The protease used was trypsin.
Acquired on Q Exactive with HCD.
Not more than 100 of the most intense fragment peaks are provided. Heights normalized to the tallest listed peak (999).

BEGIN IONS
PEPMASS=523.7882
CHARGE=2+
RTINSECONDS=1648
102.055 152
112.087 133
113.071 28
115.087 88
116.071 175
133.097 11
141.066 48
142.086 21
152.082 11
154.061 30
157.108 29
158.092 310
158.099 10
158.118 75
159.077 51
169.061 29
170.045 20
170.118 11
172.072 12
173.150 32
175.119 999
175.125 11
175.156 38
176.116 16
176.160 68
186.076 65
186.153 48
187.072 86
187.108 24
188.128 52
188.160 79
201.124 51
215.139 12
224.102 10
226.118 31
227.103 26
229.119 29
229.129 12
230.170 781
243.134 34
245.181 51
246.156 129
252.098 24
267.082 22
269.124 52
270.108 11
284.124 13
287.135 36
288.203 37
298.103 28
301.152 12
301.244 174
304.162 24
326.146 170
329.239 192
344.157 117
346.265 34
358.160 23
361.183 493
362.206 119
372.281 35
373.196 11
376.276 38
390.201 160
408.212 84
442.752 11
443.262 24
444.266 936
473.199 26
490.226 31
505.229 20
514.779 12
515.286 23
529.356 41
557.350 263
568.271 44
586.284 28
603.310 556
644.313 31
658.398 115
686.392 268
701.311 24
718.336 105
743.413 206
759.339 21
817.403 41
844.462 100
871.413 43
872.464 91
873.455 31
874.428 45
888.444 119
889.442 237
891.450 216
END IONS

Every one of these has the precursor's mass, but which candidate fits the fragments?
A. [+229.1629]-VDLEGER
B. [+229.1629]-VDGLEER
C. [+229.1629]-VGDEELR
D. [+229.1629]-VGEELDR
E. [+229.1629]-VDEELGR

Selected: A, [+229.1629]-VDLEGER. b and y ions with a match: 12 for A, 8 for B, 5 for C, 4 for D and 6 for E.

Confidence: near certain, 99%
Peak labels:
* 175.119 = y1
* 304.162 = y2
* 361.183 = y3
* 490.226 = y4
* 603.310 = y5
* 718.336 = y6
* 329.239 = b1
* 444.266 = b2
* 557.350 = b3
* 686.392 = b4
* 743.413 = b5
* 872.464 = b6
* 157.108 = y1-H2O
* 158.092 = y1-NH3
* 287.135 = y2-NH3
* 344.157 = y3-NH3
* 473.199 = y4-NH3
* 586.284 = y5-NH3
* 701.311 = y6-NH3
* 301.244 = a1
* 529.356 = a3
* 658.398 = a4
* 844.462 = a6
* 514.779 = parent-H2O++
* 159.077 = int. EG-CO
* 169.061 = int. EG-H2O
* 187.072 = int. EG
* 201.124 = int. DL-CO
* 215.139 = int. LE-CO
* 229.119 = int. DL
* 243.134 = int. LE
* 358.160 = int. DLE
* 102.055 = E immonium
* 112.087 = R-NH3 immonium
* 230.170 = cleaved tag